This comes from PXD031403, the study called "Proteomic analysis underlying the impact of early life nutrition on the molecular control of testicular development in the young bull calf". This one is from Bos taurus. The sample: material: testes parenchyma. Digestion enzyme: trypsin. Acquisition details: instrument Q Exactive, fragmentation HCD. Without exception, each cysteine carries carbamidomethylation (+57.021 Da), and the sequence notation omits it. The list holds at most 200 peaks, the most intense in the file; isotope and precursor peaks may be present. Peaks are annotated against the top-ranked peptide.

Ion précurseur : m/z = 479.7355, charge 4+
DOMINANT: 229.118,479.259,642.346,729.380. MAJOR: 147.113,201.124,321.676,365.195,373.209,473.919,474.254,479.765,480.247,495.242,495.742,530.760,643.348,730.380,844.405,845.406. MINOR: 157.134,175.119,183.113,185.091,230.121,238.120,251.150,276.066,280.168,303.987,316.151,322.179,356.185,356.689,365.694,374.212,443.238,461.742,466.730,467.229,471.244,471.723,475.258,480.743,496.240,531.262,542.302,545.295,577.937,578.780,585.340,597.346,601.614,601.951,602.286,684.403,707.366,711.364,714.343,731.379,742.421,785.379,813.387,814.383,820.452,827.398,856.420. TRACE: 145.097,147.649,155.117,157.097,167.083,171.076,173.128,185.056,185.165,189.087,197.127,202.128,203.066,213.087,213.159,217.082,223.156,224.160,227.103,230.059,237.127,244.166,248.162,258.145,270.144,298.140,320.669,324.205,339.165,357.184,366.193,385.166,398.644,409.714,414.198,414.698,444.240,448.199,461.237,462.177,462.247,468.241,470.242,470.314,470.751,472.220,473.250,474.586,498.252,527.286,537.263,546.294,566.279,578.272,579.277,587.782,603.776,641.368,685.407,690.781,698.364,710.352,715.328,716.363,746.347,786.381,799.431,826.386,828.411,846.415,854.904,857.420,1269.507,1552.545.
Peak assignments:
a2+: 157.134
y1+: 175.119
y4++: 280.168
y6-H2O++: 357.184
y7++: 409.714
y9++: 466.730
y9++ isotope: 467.229
y10++: 495.242
y10++ isotope: 495.742
y10++ 2nd isotope: 496.240
y11++: 530.760
y11++ isotope: 531.262
y4-NH3+: 542.302
y12++: 566.279
y17+++: 577.937
y17+++ isotope: 578.272
y18+++: 601.614
y18+++ isotope: 601.951
y18+++ 2nd isotope: 602.286
b6+: 714.343
b7+: 785.379
b7+ isotope: 786.381
b8+: 856.420
b8+ isotope: 857.420
Likeliest peptide: LAERDEAAAGGGSGDDRLR, high, 99%
Molecular formula: C75H126N28O31
Theoretical neutral mass: 1914.9144 Da
Error: -0.8 ppm
Intensity explained: 17%
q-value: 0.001
Source protein: Microtubule-associated protein 1S (MAP1S, A6QQ70)
Protein positions: 308-326
Taxon: Bos taurus
Measured neutral mass: 1914.913 Da